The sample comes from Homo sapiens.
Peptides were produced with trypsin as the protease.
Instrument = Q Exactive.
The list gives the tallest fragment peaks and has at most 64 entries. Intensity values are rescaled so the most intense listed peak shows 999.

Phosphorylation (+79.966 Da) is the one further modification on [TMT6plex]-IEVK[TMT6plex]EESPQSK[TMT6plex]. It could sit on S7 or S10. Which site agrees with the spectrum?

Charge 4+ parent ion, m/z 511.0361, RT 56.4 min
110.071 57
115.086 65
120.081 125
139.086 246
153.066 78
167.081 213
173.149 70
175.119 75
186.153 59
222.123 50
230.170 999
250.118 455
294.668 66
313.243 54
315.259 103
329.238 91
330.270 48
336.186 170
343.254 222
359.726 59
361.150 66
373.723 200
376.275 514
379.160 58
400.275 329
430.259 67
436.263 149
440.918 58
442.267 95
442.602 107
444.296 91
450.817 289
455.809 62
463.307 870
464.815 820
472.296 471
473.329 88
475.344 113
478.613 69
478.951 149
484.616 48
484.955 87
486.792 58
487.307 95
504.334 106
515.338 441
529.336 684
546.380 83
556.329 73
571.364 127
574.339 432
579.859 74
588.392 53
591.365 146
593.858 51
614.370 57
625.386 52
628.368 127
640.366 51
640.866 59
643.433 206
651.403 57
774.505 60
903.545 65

The modification must be on S7, not on S10, to fit y2 at 463.307 and y3 at 591.365. Site = S7; peptide = [TMT6plex]-IEVK[TMT6plex]EES[Phospho]PQSK[TMT6plex].

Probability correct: 0.99
Fragment annotation:
230.17 → tag ion
315.26 → a1
343.25 → b1
376.28 → y1
455.81 → b4-H2O^2
463.31 → y2
464.82 → b4^2
472.30 → b2
487.31 → internal-K[TMT6plex]E
529.34 → b5^2
571.36 → b3
574.34 → y3-NH3
591.37 → y3
593.86 → b6^2
628.37 → b7-H3PO4^2